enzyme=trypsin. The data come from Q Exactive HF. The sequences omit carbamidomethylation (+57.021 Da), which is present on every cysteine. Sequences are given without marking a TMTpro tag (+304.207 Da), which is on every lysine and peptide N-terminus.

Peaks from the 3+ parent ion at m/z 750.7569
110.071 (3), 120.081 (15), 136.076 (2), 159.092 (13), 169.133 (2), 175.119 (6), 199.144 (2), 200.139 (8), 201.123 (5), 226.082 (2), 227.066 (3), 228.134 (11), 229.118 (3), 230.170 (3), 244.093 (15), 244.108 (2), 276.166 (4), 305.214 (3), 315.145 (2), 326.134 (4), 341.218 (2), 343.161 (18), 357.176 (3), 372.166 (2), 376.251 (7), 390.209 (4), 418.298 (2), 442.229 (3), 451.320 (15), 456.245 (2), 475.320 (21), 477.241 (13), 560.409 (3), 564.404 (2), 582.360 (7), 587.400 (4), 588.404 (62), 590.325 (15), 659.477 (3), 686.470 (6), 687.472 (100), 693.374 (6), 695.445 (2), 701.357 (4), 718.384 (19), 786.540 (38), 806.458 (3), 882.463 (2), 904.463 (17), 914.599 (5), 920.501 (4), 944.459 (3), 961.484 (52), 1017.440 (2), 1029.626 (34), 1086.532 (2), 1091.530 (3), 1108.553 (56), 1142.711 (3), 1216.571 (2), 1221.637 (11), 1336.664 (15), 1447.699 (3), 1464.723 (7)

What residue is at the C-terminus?
R (arginine).

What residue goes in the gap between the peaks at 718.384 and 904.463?
The separation is 186.079, consistent with tryptophan (W) at residue mass 186.079.

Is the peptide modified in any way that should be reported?
No modifications to list.

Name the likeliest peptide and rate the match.
AVIVVQDIFGWQLSNTR
Reliability: 99%
Close rivals: nothing close

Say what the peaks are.
120.081 → imm(F)
159.092 → imm(W)
175.119 → y1
199.144 → internal VV
200.139 → internal VQ-CO
201.123 → internal LS
228.134 → internal VQ
229.118 → internal DI
244.093 → internal QD
244.108 → internal GW
276.166 → y2
305.214 → whole tag
315.145 → internal WQ
343.161 → internal VQD
357.176 → internal QDI
372.166 → internal GWQ
376.251 → b1
390.209 → y3
442.229 → internal VVQD
456.245 → internal VQDI
475.320 → b2
477.241 → y4
560.409 → a3
588.404 → b3
590.325 → y5
659.477 → a4
687.472 → b4
701.357 → y6-NH3
718.384 → y6
786.540 → b5
904.463 → y7
914.599 → b6
944.459 → y8-NH3
961.484 → y8
1029.626 → b7
1091.530 → y9-NH3
1108.553 → y9
1142.711 → b8
1221.637 → y10
1336.664 → y11
1447.699 → y12-NH3
1464.723 → y12